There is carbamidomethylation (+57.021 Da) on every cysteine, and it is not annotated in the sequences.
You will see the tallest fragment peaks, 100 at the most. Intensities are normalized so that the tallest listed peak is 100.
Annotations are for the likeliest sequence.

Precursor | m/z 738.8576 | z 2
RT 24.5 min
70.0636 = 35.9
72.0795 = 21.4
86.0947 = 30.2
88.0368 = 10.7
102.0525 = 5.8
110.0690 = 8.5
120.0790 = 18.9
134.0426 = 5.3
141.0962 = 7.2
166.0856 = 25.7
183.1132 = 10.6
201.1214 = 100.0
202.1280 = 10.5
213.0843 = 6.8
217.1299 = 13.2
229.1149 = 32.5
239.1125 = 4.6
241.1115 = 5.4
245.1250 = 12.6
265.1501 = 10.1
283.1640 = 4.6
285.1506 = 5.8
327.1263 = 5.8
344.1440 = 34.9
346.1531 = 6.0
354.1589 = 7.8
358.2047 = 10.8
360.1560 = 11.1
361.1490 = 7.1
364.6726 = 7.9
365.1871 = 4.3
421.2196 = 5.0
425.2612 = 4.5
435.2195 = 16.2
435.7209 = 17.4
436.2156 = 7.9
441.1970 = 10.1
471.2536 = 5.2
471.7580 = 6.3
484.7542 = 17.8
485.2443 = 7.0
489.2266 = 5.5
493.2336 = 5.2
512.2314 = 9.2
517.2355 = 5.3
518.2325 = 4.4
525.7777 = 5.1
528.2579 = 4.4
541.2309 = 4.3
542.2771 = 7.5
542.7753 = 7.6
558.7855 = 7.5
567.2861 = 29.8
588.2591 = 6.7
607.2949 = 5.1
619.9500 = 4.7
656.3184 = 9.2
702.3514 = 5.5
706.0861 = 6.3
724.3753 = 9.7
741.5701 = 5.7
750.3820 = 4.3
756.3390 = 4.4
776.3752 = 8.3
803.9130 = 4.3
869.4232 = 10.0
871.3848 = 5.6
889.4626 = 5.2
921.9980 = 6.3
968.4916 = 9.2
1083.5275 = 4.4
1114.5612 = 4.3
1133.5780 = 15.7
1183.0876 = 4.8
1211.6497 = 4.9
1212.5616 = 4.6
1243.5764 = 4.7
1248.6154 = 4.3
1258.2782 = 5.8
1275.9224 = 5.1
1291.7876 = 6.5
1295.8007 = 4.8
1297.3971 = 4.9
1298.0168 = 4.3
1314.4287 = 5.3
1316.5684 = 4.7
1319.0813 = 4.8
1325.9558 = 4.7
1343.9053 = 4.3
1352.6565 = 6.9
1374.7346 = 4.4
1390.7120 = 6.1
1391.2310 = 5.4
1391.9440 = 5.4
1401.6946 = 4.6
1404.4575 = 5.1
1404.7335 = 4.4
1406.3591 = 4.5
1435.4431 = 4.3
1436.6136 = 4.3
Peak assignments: 166.0856 [y1 +F], 265.1501 [y2 +V], 776.3752 [y6], 889.4626 [y7 +L], 1133.5780 [y9 +PF], 567.2861 [y9^2], 1248.6154 [y10 +D], 229.1149 [b2 +DL], 344.1440 [b3 +D], 441.1970 [b4 +P], 588.2591 [b5 +F], 1212.5616 [b10], 656.3184 [b11^2 +V], 201.1214 [a2], 213.0843 [int DP], 239.1125 [int TH], 245.1250 [int PF], 360.1560 [int DPF], 70.0636 [immonium P], 72.0795 [immonium V], 86.0947 [immonium L/I], 110.0690 [immonium H], 120.0790 [immonium F]
Sequence: DLDPFLCTHLVF
Reliability: 99%
Close rivals: nothing close
PTMs: only the fixed ones
Theoretical neutral mass: 1475.7119 Da
Intensity explained: 47%
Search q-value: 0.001
Specificity: one end was not made by the enzyme
Order taken from the database: D1-L2, C7-L10

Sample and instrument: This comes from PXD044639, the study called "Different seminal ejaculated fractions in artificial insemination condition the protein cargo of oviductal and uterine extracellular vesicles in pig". The biological material was derived from Sus scrofa domesticus. The sample: strain: Large White x Landrace crossbred sows; time: day 6 after onset of estrus or insemination; method: Agilent 6550 Q-TOF, reversed-phase C18, positive ESI, auto MS/MS. The digesting enzyme was trypsin. Dissociation method: CID.